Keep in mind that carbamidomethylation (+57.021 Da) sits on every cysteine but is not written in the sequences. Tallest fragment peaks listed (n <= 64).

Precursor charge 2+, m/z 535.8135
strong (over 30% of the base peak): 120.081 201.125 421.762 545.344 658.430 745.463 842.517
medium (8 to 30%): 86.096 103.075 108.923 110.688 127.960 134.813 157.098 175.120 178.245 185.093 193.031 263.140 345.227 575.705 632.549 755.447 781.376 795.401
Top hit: DIPSLTVGLR
Confidence in the match: 99%
Theoretical neutral mass: 1069.6132 Da | Intensity explained: 70% | Cleavages seen: 6 of 9 | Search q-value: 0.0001 | Measured neutral mass: 1069.612 Da | Residues whose order the peaks leave open: D1-I2, T6-V7, G8-L9
Ions assigned: {"imm L/I": 86.096, "int(VG)": 157.098, "y1": 175.120, "int(PS)": 185.093, "a2": 201.125, "y3": 345.227, "y8 2+": 421.762, "y5": 545.344, "y6": 658.430, "y7": 745.463, "y8": 842.517}

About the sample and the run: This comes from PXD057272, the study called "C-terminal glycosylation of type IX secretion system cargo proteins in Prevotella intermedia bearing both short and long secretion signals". This sample is of Prevotella intermedia ATCC 25611 = DSM 20706 origin. Recorded for this sample: strain: ATCC 25611; medium: brain-heart infusion and tryptic soy broth with hemin, vitamin K and cysteine; time: 24 h growth. Protease used: trypsin. Instrument used: Orbitrap Fusion Lumos.